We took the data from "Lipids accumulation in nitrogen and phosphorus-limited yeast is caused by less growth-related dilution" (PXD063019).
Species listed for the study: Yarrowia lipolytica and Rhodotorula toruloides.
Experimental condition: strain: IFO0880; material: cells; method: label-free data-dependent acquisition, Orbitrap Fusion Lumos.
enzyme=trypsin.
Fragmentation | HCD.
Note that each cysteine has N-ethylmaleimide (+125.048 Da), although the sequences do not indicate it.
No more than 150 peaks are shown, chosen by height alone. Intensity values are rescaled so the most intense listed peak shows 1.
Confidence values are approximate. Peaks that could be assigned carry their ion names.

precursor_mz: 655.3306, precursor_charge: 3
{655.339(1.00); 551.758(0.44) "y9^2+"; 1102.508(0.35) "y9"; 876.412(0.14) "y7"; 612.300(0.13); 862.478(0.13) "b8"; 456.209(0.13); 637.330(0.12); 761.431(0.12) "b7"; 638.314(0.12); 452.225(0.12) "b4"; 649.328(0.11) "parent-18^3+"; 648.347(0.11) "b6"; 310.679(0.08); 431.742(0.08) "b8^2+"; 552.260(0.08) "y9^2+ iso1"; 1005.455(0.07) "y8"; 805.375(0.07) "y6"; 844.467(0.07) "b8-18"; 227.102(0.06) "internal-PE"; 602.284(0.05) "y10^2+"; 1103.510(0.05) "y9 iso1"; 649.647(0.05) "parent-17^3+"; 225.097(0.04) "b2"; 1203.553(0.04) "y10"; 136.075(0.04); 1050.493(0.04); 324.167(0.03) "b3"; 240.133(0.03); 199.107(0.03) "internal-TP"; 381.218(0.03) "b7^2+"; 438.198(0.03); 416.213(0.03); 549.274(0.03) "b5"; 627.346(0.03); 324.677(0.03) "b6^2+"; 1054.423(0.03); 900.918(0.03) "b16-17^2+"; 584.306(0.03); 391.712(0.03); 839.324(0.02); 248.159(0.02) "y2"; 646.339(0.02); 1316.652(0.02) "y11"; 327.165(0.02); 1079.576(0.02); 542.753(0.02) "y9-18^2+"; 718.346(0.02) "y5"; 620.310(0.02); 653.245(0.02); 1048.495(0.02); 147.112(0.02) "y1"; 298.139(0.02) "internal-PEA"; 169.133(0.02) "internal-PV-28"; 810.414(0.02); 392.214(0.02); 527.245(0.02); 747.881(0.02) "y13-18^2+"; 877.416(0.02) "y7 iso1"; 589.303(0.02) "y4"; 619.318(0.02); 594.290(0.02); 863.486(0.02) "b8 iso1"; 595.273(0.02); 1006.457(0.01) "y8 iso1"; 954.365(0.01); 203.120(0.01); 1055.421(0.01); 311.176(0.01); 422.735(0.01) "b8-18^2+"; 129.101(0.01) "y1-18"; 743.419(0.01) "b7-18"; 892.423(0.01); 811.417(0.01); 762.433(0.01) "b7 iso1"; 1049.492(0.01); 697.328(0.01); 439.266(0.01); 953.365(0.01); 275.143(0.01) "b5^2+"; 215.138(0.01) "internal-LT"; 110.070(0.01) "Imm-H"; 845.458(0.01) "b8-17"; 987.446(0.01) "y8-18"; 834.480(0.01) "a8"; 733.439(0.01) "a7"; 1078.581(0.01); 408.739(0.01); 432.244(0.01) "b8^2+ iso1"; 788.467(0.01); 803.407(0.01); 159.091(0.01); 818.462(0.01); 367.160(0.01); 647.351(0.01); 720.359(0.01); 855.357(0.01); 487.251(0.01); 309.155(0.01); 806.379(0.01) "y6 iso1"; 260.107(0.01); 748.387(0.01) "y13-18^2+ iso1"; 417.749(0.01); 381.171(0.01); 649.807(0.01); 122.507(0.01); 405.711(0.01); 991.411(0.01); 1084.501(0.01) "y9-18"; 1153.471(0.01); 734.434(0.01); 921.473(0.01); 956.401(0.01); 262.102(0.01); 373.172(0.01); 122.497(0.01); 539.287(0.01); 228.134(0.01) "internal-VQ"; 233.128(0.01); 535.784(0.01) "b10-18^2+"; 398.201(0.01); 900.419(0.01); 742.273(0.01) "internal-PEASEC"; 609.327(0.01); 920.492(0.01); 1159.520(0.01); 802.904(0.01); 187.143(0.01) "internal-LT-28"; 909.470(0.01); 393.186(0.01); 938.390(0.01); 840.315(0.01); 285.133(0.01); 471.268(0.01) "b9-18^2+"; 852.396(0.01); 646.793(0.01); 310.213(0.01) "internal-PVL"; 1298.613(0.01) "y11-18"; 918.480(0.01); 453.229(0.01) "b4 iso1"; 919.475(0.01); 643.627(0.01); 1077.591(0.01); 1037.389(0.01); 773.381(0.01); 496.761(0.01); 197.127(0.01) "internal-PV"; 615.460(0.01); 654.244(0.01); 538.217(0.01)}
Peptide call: SHVQPVLTPEASECITK
Estimated confidence: 99%
Competing matches: none in contention
Formula: C85H138N22O29S
Monoisotopic mass: 1962.9721 Da
Precursor error: -1.1 ppm
Matched intensity: 51%
Bond coverage: 14 of 16
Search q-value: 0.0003